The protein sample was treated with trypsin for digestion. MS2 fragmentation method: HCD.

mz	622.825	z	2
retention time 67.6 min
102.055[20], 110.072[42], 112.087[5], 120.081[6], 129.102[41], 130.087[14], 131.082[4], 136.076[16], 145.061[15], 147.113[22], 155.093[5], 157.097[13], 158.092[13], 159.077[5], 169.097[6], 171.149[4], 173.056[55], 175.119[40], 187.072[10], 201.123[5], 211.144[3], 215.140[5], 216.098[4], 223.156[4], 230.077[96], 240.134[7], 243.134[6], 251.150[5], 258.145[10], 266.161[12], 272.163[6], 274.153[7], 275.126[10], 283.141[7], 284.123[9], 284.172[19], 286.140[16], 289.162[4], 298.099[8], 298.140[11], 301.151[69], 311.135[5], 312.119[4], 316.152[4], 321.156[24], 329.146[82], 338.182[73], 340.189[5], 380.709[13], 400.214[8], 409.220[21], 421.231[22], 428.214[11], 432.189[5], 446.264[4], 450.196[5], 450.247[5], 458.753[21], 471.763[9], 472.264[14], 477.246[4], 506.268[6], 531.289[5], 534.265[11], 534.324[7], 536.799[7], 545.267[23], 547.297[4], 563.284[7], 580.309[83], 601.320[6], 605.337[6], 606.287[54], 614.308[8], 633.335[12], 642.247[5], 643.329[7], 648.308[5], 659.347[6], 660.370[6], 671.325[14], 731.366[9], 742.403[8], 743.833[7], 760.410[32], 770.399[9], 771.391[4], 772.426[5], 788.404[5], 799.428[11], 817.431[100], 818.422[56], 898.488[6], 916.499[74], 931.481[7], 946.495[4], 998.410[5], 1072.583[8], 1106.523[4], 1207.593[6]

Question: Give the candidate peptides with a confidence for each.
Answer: (carb)-EGVVGPELHHK, probability 99%

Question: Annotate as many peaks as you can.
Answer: imm. E at 102.055, imm. H at 110.072, y1-H2O at 129.102, y1-NH3 at 130.087, a1 at 145.061, y1 at 147.113, int. GV at 157.097, b1 at 173.056, int. EL-CO at 215.140, int. LH-CO at 223.156, b2 at 230.077, int. EL at 243.134, int. LH at 251.150, y2-H2O at 266.161, int. HH at 275.126, int. GPE at 284.123, y2 at 284.172, a3 at 301.151, b3-H2O at 311.135, b3 at 329.146, int. PEL at 340.189, y6^2+ at 380.709, y7-H2O^2+ at 400.214, y7^2+ at 409.220, y3 at 421.231, b4 at 428.214, y8^2+ at 458.753, int. PELH at 477.246, y10^2+ at 536.799, prec-NH3^2+ at 614.308, y6-H2O at 742.403, y6 at 760.410, y7-H2O at 799.428, y7 at 817.431, y8-H2O at 898.488, y8 at 916.499, y10 at 1072.583